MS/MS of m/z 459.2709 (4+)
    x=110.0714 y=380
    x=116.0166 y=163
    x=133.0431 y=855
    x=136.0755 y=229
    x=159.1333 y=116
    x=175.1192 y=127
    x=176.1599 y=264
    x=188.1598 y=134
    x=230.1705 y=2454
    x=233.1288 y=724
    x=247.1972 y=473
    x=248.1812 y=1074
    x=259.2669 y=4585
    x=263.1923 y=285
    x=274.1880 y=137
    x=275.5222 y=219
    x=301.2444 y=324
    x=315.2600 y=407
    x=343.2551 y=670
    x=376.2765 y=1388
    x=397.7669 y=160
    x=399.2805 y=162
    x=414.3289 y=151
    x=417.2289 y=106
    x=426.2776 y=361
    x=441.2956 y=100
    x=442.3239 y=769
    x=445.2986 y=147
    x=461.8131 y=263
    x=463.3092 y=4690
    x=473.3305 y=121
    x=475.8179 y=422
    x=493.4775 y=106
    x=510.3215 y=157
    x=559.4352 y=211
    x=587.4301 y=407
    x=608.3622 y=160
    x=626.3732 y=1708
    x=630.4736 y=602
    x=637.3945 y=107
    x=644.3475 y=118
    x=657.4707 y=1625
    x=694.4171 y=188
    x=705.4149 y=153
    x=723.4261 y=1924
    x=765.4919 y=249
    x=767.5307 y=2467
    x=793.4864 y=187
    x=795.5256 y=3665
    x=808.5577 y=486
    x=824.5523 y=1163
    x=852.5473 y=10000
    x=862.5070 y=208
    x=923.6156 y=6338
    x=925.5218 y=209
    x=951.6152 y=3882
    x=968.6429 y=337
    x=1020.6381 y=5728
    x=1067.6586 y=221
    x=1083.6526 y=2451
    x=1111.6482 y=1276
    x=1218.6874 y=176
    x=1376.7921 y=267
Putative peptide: (tmt)-K(tmt)AHGVC(cam)PYSK(tmt)
Conf.: 0.99
Next best: none found
Modifications: a TMT 6/10/11-plex tag on the N-terminus, a TMT 6/10/11-plex tag on K1, carbamidomethylation on C6 and a TMT 6/10/11-plex tag on K10 | Theoretical neutral mass: 1833.0540 Da | Intensity explained: 67% | Bonds covered: 8 of 9 | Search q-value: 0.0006 | Order not shown by the fragments: A2-H3
Identified fragments: 110.0714 is imm. H, 133.0431 is imm. C(cam), 136.0755 is imm. Y, 230.1705 is cleaved tag, 376.2765 is y1+, 445.2986 is y2-H2O+, 463.3092 is y2+, 559.4352 is a1+, 587.4301 is b1+, 608.3622 is y3-H2O+, 626.3732 is y3+, 630.4736 is a2+, 705.4149 is y4-H2O+, 723.4261 is y4+, 767.5307 is a3+, 795.5256 is b3+, 824.5523 is a4+, 852.5473 is b4+, 923.6156 is a5+, 951.6152 is b5+, 1083.6526 is a6+, 1111.6482 is b6+

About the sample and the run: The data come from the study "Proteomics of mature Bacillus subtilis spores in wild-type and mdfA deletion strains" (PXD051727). The sample comes from Bacillus subtilis PY79. Sample conditions: strain: PY79; material: mature spores; extract: high pH reversed-phase peptide fraction; fraction: 7. enzyme=trypsin. Acquisition was done on Orbitrap Fusion.